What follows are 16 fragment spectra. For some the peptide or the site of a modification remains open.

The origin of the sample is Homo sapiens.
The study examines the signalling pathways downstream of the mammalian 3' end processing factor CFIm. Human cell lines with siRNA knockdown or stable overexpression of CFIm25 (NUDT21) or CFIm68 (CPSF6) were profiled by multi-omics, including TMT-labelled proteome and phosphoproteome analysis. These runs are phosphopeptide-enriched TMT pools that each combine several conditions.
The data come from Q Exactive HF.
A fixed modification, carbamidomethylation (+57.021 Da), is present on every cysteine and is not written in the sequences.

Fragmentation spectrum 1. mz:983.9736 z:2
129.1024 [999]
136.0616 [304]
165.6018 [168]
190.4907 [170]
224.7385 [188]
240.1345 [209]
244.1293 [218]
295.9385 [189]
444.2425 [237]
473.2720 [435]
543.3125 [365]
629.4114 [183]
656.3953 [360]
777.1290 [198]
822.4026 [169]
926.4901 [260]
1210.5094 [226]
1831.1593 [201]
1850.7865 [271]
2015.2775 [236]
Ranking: no confident match

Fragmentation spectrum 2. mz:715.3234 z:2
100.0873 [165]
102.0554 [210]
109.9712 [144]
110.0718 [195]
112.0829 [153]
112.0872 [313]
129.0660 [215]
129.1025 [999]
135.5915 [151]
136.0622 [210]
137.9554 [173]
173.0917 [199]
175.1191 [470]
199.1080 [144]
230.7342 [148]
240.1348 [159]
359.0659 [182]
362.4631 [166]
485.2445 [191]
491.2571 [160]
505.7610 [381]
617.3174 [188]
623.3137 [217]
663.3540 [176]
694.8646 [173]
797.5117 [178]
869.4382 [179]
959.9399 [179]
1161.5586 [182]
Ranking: no peptide assigned

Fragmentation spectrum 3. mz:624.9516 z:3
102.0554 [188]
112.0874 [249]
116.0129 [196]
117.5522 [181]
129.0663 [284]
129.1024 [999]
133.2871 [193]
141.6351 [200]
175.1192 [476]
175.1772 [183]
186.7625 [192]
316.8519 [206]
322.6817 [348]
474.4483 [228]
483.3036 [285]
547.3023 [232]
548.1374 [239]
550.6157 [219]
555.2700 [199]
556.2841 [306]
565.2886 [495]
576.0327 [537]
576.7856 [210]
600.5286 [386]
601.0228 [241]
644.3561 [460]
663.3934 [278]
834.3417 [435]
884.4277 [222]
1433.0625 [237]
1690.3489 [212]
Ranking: no peptide assigned

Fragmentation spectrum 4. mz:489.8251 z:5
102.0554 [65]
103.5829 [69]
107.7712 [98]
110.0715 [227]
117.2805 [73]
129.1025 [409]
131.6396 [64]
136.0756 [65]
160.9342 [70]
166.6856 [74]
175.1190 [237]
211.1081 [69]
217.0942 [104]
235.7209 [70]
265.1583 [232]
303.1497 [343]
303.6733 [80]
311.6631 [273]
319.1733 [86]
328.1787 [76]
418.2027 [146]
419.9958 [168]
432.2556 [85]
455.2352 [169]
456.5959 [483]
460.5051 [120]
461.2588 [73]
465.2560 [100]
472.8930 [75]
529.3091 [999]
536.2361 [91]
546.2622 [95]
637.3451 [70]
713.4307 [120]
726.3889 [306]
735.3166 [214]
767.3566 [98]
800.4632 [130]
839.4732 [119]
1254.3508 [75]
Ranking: unknown

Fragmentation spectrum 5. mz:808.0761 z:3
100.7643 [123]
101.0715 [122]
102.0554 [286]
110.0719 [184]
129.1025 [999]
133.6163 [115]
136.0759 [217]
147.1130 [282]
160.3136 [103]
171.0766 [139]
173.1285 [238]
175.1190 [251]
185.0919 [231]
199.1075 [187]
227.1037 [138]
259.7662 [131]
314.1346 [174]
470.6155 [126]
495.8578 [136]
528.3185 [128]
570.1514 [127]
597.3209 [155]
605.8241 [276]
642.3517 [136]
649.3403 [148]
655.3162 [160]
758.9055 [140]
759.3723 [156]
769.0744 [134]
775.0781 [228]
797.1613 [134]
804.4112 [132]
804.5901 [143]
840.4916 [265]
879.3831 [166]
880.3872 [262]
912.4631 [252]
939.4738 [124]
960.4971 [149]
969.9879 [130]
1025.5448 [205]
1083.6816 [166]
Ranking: no peptide assigned

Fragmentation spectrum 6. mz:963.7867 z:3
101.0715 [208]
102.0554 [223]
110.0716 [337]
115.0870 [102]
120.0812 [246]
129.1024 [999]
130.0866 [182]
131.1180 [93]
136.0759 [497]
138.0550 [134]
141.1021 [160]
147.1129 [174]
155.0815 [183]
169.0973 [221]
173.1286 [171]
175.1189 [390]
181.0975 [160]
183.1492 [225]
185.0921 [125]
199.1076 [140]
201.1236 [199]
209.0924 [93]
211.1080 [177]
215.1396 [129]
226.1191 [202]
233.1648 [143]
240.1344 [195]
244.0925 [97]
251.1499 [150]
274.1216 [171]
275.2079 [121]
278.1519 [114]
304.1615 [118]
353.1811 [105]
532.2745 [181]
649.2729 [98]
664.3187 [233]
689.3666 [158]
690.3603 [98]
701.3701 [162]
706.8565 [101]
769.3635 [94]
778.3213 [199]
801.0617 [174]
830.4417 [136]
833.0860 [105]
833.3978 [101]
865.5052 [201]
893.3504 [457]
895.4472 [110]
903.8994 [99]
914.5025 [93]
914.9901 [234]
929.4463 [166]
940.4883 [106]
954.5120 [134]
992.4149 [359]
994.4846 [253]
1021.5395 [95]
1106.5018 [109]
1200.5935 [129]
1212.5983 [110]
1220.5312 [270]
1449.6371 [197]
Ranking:
1) ICQVQGKDPSVDITQDLVDESEEER 99%
Fragment matches:
m/z 175.1189: y1
m/z 304.1615: y2
m/z 649.2729: y5
m/z 778.3213: y6
m/z 893.3504: y7
m/z 992.4149: y8
m/z 1220.5312: y10
m/z 1449.6371: y12
m/z 274.1216: b2
m/z 929.4463: b8
m/z 1212.5983: b11
m/z 664.3187: b12++
m/z 101.0715: imm Q
m/z 102.0554: imm E

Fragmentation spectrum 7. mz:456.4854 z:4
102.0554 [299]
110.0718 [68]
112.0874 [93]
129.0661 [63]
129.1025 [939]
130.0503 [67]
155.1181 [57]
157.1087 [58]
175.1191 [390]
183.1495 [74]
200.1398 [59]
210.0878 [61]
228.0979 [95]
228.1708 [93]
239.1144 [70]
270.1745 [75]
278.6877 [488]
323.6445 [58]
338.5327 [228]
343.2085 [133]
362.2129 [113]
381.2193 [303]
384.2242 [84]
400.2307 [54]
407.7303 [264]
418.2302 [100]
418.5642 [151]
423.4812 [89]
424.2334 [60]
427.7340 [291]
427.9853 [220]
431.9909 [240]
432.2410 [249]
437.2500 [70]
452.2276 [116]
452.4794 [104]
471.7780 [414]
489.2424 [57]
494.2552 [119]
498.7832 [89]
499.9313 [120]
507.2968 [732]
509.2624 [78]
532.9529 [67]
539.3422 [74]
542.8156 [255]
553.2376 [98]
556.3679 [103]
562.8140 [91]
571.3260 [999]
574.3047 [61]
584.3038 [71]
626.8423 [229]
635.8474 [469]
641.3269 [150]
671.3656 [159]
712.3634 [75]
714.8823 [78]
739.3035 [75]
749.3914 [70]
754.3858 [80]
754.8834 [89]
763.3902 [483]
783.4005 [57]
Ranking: not identified

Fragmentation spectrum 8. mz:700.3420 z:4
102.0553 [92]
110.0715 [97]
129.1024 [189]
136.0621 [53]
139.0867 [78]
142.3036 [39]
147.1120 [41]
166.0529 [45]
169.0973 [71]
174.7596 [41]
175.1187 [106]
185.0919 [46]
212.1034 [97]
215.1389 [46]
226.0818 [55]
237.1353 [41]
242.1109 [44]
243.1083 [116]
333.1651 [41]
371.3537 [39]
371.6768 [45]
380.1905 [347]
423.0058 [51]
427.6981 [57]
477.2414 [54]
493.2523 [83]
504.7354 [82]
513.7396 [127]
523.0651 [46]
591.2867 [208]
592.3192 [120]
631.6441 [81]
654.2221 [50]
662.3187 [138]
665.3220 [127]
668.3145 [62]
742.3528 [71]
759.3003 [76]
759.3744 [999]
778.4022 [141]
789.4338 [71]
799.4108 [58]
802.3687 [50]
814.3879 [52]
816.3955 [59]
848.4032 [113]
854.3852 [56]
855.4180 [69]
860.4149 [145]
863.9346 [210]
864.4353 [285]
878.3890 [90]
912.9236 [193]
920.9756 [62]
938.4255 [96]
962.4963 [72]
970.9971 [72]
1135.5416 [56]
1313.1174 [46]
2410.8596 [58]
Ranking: unknown

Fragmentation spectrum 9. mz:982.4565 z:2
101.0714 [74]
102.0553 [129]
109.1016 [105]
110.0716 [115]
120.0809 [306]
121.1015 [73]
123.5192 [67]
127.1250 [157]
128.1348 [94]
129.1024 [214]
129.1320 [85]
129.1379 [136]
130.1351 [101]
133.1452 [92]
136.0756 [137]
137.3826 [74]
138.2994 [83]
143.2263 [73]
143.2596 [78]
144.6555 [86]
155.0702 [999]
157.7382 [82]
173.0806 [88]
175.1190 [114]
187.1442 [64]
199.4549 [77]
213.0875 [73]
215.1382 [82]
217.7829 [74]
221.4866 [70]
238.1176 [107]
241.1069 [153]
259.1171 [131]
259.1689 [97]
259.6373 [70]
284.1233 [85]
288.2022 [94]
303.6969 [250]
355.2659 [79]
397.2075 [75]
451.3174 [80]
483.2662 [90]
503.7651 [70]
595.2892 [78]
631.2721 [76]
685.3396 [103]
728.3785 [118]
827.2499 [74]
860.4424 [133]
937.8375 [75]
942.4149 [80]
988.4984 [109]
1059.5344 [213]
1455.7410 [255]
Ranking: not identified

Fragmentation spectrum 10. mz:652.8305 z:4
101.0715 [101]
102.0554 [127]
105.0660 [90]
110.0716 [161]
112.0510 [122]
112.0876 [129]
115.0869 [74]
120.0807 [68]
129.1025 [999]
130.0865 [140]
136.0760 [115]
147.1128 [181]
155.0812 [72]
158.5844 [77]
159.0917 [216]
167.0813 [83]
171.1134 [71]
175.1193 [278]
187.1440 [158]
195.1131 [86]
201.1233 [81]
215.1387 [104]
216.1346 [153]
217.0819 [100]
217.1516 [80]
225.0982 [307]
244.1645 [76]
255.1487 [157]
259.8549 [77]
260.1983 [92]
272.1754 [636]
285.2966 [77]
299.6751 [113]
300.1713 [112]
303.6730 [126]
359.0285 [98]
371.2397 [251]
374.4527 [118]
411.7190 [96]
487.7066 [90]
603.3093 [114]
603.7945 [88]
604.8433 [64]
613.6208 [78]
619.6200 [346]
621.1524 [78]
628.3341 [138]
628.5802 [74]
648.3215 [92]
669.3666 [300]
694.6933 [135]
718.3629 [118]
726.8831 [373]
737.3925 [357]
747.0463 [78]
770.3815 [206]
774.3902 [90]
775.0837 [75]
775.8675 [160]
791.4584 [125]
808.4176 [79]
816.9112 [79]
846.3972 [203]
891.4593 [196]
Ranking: no reliable match

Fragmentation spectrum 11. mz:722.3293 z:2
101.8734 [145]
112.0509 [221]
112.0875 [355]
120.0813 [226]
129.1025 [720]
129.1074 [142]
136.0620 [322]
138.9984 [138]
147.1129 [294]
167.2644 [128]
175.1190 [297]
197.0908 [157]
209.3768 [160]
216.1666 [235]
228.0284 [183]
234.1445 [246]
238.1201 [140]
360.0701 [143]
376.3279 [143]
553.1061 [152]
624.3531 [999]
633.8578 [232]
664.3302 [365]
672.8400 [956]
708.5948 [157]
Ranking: no reliable match

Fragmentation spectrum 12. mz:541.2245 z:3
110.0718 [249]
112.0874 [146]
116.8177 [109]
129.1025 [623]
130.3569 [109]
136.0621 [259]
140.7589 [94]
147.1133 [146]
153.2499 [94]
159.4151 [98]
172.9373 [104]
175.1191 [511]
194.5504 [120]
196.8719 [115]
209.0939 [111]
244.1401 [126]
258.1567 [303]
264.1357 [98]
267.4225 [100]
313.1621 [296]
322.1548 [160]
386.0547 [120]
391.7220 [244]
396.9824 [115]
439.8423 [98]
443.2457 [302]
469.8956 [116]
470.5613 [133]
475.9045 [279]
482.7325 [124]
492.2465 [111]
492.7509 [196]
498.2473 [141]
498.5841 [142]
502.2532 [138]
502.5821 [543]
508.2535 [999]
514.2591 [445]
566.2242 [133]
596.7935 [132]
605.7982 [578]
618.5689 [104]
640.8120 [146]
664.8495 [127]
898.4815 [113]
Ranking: no reliable match

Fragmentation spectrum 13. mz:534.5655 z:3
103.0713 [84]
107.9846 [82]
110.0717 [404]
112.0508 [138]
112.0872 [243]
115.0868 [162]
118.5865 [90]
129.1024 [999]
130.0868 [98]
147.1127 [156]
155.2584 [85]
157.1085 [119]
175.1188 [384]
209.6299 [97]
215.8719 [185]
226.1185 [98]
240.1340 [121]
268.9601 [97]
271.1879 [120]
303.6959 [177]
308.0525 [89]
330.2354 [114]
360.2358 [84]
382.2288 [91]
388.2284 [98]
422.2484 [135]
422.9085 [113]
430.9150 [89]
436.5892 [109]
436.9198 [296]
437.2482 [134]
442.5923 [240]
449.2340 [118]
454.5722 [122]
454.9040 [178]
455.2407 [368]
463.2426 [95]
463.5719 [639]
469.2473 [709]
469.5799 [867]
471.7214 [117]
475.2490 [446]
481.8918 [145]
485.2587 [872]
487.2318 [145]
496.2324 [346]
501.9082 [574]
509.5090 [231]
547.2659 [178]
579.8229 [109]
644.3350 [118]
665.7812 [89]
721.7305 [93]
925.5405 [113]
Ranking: unknown

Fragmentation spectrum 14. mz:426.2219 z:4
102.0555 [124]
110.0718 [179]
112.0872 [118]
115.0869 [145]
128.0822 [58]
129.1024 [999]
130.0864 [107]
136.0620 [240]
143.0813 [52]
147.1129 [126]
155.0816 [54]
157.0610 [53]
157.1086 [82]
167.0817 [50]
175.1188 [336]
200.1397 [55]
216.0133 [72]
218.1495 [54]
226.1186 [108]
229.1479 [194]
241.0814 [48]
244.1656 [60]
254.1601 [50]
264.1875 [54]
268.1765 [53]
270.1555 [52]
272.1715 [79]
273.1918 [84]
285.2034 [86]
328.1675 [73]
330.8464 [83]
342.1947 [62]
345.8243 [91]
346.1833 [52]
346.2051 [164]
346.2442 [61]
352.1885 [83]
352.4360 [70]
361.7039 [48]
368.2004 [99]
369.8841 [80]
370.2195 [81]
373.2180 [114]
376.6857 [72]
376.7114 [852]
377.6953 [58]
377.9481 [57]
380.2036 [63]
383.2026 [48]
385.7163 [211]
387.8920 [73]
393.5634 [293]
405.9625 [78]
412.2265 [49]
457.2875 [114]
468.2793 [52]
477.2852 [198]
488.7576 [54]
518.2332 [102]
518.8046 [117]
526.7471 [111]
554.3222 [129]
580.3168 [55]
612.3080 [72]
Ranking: no reliable match

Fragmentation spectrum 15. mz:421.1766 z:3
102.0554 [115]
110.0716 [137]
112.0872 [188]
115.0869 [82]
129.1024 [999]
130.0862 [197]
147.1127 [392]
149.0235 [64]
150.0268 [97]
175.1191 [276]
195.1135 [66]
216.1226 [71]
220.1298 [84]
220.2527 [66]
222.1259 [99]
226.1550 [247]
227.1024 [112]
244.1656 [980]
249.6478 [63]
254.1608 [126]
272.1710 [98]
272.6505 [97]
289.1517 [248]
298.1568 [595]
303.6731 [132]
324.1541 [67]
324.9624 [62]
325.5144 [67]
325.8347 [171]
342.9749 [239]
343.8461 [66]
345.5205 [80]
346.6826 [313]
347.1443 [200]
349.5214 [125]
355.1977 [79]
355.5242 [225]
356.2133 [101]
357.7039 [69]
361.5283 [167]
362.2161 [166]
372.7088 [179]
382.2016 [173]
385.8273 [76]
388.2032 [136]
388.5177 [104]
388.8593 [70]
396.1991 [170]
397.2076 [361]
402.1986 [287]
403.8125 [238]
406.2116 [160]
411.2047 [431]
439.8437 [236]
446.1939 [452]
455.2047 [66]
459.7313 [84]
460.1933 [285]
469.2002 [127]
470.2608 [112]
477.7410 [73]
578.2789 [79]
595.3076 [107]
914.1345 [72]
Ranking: no reliable match

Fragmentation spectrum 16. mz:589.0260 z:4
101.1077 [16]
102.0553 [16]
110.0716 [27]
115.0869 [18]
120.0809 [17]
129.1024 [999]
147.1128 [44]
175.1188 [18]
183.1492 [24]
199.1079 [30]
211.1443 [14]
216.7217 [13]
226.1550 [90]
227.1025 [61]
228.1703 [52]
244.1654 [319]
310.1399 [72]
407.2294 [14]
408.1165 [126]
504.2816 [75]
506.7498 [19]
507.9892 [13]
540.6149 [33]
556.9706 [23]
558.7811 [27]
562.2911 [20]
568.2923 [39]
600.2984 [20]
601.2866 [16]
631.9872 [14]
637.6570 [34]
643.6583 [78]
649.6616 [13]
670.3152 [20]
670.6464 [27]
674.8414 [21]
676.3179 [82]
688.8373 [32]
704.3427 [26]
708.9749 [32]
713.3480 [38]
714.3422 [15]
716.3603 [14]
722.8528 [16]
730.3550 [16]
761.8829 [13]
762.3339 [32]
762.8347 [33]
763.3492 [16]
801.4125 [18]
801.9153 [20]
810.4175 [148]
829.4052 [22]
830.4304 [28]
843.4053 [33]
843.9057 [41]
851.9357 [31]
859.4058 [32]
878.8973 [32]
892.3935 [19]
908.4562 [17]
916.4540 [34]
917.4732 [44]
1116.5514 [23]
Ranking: no peptide assigned